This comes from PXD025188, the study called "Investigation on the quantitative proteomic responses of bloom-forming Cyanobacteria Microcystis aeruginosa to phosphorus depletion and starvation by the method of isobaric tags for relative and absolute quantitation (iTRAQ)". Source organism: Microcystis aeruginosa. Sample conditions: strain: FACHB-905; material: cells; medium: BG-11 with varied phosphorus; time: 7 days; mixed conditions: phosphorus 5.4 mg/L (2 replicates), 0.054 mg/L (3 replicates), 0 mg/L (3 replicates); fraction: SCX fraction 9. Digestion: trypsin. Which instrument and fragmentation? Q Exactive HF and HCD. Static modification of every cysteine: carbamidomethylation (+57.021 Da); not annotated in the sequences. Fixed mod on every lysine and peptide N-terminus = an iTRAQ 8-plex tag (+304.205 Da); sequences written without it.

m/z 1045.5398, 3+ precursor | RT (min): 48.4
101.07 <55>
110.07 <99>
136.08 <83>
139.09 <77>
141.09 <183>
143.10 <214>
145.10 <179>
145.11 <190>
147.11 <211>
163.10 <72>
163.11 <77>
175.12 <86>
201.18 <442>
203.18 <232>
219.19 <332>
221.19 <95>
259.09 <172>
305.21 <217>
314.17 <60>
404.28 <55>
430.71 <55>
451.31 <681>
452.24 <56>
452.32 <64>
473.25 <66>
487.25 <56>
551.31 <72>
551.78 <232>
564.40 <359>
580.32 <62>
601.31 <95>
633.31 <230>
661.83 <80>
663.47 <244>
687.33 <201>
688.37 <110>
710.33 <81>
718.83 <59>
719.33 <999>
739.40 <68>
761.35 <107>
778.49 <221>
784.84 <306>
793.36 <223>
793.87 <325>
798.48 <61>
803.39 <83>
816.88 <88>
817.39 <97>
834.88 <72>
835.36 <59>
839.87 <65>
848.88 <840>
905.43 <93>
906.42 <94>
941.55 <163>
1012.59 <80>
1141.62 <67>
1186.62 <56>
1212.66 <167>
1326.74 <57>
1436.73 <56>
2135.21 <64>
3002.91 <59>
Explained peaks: 451.31 (y1), 564.40 (y2), 663.47 (y3), 778.49 (y4), 941.55 (y5), 1012.59 (y6), 1141.62 (y7), 1212.66 (y8), 452.24 (b1), 551.31 (b2), 688.37 (b3), 803.39 (b4), 430.71 (b5²⁺), 487.25 (b6²⁺), 551.78 (b7²⁺), 633.31 (b8²⁺), 661.83 (b9²⁺), 719.33 (b10²⁺), 784.84 (b11²⁺), 848.88 (b12²⁺), 905.43 (b13²⁺), 739.40 (b4-CH4SO), 710.33 (b10-H2O²⁺), 839.87 (b12-H2O²⁺), 314.17 (int(IAE)), 101.07 (immonium Q), 110.07 (immonium H), 136.08 (immonium Y), 305.21 (intact tag)
Proposed sequence: M(+15.99)VHN(+0.98)GIEYGDMQLIAEAYDVLK
Est. probability: 99%
Other candidates: none
Modified residues: oxidation on M1 and deamidation on N4 | Theoretical neutral mass: 3133.5925 Da | Share of listed intensity explained: 56% | Bond coverage: 21 of 21 | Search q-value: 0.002 | Species: Microcystis aeruginosa | Stretches of unproven order: none